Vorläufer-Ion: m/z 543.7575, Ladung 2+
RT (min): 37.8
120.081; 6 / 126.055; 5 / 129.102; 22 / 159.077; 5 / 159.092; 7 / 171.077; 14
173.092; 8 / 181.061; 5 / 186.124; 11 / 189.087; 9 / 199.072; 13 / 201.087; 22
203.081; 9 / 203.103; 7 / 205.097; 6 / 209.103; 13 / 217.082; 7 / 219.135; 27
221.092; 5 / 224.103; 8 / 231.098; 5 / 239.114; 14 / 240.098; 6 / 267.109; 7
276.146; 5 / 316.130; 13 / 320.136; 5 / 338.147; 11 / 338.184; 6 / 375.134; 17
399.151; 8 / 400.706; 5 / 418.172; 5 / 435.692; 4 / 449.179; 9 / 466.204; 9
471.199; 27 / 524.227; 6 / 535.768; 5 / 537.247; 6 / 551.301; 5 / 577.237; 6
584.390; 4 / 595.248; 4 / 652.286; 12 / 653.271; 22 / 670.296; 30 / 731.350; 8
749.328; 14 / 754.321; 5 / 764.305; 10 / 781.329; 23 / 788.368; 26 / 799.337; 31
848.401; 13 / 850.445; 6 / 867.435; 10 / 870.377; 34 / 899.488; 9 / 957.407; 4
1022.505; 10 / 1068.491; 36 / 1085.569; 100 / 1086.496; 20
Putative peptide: HTVPDM(ox)GKW (very likely, 90%)
Mods: oxidation on M6
Elemental formula: C48H71N13O14S
Monoisotopic mass: 1085.4964 Da
Mass error: +3.7 ppm
Share of listed intensity explained: 10%
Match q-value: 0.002
Order not shown by the fragments: H1-T2, M6-G7
Fragment ions: 159.09 (imm W), 205.10 (y1), 239.11 (b2), 338.18 (b3), 537.25 (y4), 652.29 (y5), 749.33 (y6), 754.32 (b7), 848.40 (y7)

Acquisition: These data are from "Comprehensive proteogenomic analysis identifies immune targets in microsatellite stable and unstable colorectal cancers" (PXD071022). The sample was sourced from Homo sapiens. Recorded for this sample: material: primary tumor tissue (large intestine); clinical group: colorectal adenocarcinoma; extract: HLA class I peptides (W6/32 immunoprecipitation). The workflow contained no protease digestion step. Measurements were performed with Orbitrap Ascend as the instrument.